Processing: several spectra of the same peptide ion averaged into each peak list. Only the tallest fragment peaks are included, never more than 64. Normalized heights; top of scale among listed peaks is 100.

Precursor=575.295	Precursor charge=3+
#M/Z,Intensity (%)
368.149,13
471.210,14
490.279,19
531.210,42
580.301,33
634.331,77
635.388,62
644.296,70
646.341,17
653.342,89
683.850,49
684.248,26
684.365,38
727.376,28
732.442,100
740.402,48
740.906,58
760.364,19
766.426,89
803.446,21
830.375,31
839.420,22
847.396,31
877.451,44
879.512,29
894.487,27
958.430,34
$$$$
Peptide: TEHYLWQLYTIEK
Match probability: 99%
Modified residues: none; Matched intensity: 42%; Backbone bonds with an ion: 7 of 12
Annotation: 490.279 y4 | 653.342 y5 | 766.426 y6 | 894.487 y7 | 368.149 b3 | 531.210 b4 | 644.296 b5 | 830.375 b6 | 958.430 b7 | 877.451 y7-NH3 | 471.210 b7-NH3²⁺

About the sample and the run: Organism of origin: Zea mays. The fragmentation method was CID.